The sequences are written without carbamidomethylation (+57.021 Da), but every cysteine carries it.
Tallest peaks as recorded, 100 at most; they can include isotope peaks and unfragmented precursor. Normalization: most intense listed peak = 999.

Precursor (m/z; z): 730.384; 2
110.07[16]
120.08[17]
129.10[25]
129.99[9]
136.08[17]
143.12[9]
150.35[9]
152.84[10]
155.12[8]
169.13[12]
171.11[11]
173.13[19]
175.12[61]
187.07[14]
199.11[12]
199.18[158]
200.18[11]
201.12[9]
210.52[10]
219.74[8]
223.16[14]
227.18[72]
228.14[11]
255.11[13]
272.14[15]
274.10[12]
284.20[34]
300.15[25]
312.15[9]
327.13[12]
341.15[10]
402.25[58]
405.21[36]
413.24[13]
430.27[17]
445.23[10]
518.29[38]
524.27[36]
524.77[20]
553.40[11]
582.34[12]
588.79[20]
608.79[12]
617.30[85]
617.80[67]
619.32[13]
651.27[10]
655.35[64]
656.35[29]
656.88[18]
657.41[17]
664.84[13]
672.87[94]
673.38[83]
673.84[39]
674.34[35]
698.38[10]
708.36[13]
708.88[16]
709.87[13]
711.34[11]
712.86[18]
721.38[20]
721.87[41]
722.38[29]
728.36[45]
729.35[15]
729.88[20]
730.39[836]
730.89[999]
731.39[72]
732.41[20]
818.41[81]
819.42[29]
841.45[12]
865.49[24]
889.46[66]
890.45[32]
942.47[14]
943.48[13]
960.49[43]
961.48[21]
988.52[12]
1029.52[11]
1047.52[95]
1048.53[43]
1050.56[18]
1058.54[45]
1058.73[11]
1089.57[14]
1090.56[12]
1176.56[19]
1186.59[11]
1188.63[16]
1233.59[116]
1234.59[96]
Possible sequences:
- LLGESAAYHITER (99%)
Mods: none
Monoisotopic mass: 1458.7467 Da
Bond coverage: 11 of 12
From protein: Amino acid adenylation domain protein (C7S16_0597, A0AAW9D4U0)
Organism: Burkholderia thailandensis
Precursor neutral mass: 1458.753 Da
Residues the ladder does not order: T11-E12
Peak identities: y1 at 175.12, y3 at 405.21, y4 at 518.29, y5 at 655.35, y6 at 818.41, y7 at 889.46, y7 2+ at 445.23, y8 at 960.49, y9 at 1047.52, y9 2+ at 524.27, y10 at 1176.56, y10 2+ at 588.79, y11 at 1233.59, y11 2+ at 617.30, y12 2+ at 673.84, b2 at 227.18, b3 at 284.20, b4 at 413.24, b9 at 942.47, y9-H2O at 1029.52, y11-NH3 2+ at 608.79, a2 at 199.18, prec-H2O 2+ at 721.38, prec-NH3 2+ at 721.87, prec 2+ at 730.39, internal LG-CO at 143.12, internal LG at 171.11, internal GE at 187.07, internal GES at 274.10, internal LGE at 300.15, imm(H) at 110.07, imm(Y) at 136.08, a2 isotope at 200.18, y9 2+ isotope at 524.77, y11 2+ isotope at 617.80, y5 isotope at 656.35, y12 2+ isotope at 674.34, prec-NH3 2+ isotope at 722.38, prec 2+ isotope at 730.89, prec 2+ 2nd isotope at 731.39, y6 isotope at 819.42, y7 isotope at 890.45, y8 isotope at 961.48, y9 isotope at 1048.53, y11 isotope at 1234.59

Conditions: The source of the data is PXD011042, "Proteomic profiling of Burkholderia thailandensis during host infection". Organisms in this study: Homo sapiens and Burkholderia thailandensis. The digest was prepared with trypsin. The peptides were measured on Q Exactive.